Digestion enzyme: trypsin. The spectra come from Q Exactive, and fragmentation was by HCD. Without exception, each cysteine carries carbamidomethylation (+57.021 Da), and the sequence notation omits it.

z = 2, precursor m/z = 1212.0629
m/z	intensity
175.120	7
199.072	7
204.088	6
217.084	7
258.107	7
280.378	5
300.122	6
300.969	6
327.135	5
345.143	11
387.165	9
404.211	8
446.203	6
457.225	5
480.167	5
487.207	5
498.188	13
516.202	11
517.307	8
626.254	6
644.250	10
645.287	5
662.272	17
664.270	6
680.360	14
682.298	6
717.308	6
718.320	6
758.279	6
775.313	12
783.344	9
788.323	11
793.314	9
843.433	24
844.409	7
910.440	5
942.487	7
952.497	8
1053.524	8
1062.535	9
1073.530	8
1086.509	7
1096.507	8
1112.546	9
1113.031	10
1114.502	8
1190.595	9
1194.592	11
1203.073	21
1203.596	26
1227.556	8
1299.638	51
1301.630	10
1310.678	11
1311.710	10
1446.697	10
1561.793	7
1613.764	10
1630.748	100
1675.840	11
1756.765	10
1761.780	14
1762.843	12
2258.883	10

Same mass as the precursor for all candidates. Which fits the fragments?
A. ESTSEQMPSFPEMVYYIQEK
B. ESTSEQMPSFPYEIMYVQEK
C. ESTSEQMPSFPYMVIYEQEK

(A)

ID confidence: 99%
Explained peaks: 404.21 y3, 517.31 y4, 680.36 y5, 843.43 y6, 942.49 y7, 1073.53 y8, 1299.64 y10, 1446.70 y11, 217.08 b2, 662.27 b6, 793.31 b7, 1613.76 y13-17, 199.07 b2-18, 300.12 b3-18, 516.20 b5-18, 644.25 b6-18, 775.31 b7-18, 327.14 int. SEQ-18, 345.14 int. SEQ, 783.34 int. PEMVYY